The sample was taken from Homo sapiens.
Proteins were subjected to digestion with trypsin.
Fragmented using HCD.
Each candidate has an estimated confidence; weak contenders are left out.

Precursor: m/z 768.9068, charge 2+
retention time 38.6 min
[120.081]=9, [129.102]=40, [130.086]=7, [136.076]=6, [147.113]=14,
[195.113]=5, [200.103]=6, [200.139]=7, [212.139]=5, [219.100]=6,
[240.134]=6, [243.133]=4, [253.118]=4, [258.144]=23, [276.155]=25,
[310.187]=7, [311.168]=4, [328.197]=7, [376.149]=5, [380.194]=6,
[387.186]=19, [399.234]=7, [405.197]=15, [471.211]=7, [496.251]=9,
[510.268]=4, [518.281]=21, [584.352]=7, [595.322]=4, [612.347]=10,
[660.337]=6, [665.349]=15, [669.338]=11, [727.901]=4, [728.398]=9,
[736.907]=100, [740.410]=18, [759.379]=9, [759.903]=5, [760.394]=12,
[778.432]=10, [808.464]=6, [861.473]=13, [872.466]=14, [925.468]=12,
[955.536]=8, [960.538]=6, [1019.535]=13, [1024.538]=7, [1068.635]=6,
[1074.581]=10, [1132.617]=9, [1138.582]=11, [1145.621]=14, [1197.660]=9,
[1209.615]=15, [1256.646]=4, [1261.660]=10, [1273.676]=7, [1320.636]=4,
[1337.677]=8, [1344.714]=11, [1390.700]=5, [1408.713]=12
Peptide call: KAQANVM(+15.99)LFLEEK - 99%
Elemental formula: C68H113N17O21S
Theoretical neutral mass: 1535.8018 Da
Precursor mass error: -1.8 ppm
Intensity explained: 88%
Backbone bonds with an ion: 12 of 12
Measured neutral mass: 1535.799 Da
Residues the ladder does not order: none
Peak labels:
147.113,y1
276.155,y2
405.197,y3
518.281,y4
665.349,y5
778.432,y6
925.468,y7
1024.538,y8
1138.582,y9
1209.615,y10
1337.677,y11
669.338,y11++
1408.713,y12
200.139,b2
328.197,b3
399.234,b4
612.347,b6
759.379,b7
380.194,b7++
872.466,b8
1019.535,b9
510.268,b9++
1132.617,b10
1261.660,b11
1390.700,b12
129.102,y1-H2O
130.086,y1-NH3
258.144,y2-H2O
387.186,y3-H2O
861.473,y7-CH4SO
960.538,y8-CH4SO
1074.581,y9-CH4SO
1145.621,y10-CH4SO
1273.676,y11-CH4SO
660.337,y11-H2O++
1344.714,y12-CH4SO
310.187,b3-H2O
311.168,b3-NH3
496.251,b5-NH3
595.322,b6-NH3
808.464,b8-CH4SO
955.536,b9-CH4SO
1197.660,b11-CH4SO
584.352,a6
736.907,precursor-CH4SO++
759.903,precursor-H2O++
760.394,precursor-NH3++
200.103,internal AQ
243.133,internal LE
120.081,imm. F